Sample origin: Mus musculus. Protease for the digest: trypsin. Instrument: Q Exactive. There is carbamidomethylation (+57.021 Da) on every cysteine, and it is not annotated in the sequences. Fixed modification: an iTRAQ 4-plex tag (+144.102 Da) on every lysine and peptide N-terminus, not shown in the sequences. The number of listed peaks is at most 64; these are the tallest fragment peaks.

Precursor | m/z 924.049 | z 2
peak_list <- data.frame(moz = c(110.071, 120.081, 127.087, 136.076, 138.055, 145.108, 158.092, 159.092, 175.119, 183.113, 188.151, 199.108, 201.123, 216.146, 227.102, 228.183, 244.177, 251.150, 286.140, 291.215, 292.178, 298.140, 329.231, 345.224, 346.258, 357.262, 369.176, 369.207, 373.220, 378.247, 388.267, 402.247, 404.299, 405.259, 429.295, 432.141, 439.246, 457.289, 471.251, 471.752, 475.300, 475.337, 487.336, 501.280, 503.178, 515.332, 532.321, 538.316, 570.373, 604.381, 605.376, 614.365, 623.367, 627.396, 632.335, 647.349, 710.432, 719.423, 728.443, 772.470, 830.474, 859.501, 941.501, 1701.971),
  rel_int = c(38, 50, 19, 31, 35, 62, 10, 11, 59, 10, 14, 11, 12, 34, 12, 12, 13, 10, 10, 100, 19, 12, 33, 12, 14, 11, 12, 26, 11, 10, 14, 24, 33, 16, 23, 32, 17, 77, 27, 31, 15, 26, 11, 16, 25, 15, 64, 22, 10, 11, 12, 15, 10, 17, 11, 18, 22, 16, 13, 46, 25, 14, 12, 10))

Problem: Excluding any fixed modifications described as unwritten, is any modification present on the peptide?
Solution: No reportable modification.

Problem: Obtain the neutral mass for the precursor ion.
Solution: By the relation M = (m/z − 1.00728) × 2, M is 1846.083 Da.

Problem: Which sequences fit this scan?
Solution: ALQLGTLFSPAEALK (confident)

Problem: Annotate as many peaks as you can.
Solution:
- 291.22: y(1)
- 457.29: b(3)
- 145.11: whole tag
- 120.08: immonium F
- 772.47: y(6)
- 216.15: b(1)
- 329.23: b(2)
- 404.30: y(2)
- 475.34: y(3)
- 429.30: a(3)
- 710.43: b(6)-H2O
- 627.40: b(5)
- 188.15: a(1)
- 859.50: y(7)
- 728.44: b(6)
- 298.14: PAE internal
- 369.18: PAEA internal
- 604.38: y(4)
- 570.37: b(4)

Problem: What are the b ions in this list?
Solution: b1, b2, b3, b4, b5 and b6.

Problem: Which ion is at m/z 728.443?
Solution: The peak at m/z 728.443 is b(6): the first 6 residues (ALQLGT), charge 1+.

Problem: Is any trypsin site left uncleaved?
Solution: None present.